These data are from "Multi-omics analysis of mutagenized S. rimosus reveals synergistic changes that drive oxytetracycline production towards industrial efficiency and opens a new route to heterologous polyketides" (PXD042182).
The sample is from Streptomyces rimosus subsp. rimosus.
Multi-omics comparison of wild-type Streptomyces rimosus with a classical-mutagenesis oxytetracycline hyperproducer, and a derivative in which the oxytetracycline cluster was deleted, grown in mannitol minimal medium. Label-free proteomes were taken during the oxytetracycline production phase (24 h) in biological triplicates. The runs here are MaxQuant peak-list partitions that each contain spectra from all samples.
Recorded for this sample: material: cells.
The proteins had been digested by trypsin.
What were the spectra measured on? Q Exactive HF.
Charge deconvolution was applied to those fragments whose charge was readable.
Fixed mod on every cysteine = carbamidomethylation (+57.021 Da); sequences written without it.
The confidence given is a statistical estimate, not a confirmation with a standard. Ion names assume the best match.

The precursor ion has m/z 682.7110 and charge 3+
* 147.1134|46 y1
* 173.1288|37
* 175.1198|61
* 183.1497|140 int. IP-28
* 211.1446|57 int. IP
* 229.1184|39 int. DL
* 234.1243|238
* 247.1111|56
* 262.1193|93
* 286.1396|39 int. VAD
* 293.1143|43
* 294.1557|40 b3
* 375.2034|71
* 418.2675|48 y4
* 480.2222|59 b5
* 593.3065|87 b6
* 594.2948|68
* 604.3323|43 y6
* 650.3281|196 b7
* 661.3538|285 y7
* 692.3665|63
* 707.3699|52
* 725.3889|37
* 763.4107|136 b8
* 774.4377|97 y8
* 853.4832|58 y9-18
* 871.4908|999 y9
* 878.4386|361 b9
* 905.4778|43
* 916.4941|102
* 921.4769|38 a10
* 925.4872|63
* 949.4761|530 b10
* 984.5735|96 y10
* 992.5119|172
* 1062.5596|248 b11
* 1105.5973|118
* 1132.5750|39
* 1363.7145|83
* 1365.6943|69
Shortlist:
  GHVADLGLDAIIPIGGEGTLK, firm, 99%
PTMs: none
Calculated monoisotopic mass: 2045.1157 Da
Precursor mass error: -2.2 ppm
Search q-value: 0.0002
Species: Streptomyces rimosus
Order not fixed by the main ion series: G1-V3, A4-D5, G16-E17, G18-L20